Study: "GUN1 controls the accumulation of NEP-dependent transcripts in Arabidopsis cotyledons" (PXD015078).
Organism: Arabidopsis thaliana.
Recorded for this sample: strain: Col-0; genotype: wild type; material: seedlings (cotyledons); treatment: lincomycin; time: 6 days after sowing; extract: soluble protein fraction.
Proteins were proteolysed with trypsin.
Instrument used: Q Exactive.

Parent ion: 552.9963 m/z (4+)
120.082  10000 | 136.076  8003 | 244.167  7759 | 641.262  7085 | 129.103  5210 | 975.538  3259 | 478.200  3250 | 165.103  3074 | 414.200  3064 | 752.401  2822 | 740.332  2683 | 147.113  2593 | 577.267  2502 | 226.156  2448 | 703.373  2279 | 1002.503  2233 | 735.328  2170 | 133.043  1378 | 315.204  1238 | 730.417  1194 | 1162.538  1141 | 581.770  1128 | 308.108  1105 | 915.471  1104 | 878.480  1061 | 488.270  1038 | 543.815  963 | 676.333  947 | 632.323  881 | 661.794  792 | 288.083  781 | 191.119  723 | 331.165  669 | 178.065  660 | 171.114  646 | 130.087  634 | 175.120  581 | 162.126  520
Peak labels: 147.113 y1 +K, 244.167 y2 +P, 315.204 y3 +A, 752.401 y7, 915.471 y8 +Y, 1002.503 y9 +S, 1162.538 y10 +C[Carbamidomethyl], 581.770 y10(2+), 661.794 y11(2+) +C[Carbamidomethyl], 735.328 y12(2+) +F, 331.165 b3 +KSD, 478.200 b4 +M[Oxidation], 641.262 b5 +Y, 740.332 b6 +V, 129.103 y1-H2O, 130.087 y1-NH3, 226.156 y2-H2O, 414.200 b4-CH4SO, 577.267 b5-CH4SO, 676.333 b6-CH4SO, 171.114 int(VA), 308.108 int(FC[Carbamidomethyl]), 120.082 imm(F), 133.043 imm(C(cam)), 136.076 imm(Y)
Best match: KSDM[Oxidation]YVFC[Carbamidomethyl]C[Carbamidomethyl]SYSHNVAPK
Conf.: very strong, 99%
Elemental formula: C95H141N25O30S3; Precursor mass error: +5.5 ppm